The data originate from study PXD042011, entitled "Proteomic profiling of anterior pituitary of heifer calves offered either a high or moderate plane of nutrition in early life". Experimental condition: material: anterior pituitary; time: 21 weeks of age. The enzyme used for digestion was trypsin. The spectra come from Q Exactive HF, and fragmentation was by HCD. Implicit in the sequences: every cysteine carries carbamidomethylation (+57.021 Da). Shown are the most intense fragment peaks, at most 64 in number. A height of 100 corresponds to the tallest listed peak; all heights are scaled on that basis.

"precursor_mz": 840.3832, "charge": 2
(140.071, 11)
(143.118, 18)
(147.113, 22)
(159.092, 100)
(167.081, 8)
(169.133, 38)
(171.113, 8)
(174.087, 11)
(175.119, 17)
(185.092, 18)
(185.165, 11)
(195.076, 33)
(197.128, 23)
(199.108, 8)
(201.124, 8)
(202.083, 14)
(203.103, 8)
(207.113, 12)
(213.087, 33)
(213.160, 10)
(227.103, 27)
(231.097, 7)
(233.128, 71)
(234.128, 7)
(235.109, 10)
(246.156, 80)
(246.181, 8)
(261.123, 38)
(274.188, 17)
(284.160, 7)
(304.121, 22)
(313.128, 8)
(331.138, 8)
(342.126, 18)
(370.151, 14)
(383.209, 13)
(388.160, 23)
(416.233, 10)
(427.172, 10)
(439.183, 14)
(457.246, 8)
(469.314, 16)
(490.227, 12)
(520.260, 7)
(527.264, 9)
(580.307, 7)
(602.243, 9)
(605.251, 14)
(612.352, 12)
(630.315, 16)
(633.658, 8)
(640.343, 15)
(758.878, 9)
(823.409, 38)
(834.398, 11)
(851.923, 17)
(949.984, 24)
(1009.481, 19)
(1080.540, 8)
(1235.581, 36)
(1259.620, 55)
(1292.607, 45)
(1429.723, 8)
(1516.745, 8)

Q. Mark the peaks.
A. 147.113 y1, 246.181 y2, 580.307 y5, 823.409 y7, 1009.481 y8, 1235.581 y10, 1292.607 y11, 202.083 b2, 388.160 b3, 370.151 b3-H2O, 427.172 b4-H2O, 174.087 a2, 313.128 internal SWG-H2O, 331.138 internal SWG, 159.092 W immonium

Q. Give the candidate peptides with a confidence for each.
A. NSWGPEWGWNGYVK
P(correct): 0.99
Likely co-fragmented peptide: ETEPYPVWSGLPSLQTKDEDAR (3+, m/z 840.07): 175.119 y1, 231.097 b2, 246.156 y2, 490.227 y4, 605.251 y5, 834.398 y7, 1259.620 y11, 1429.723 y13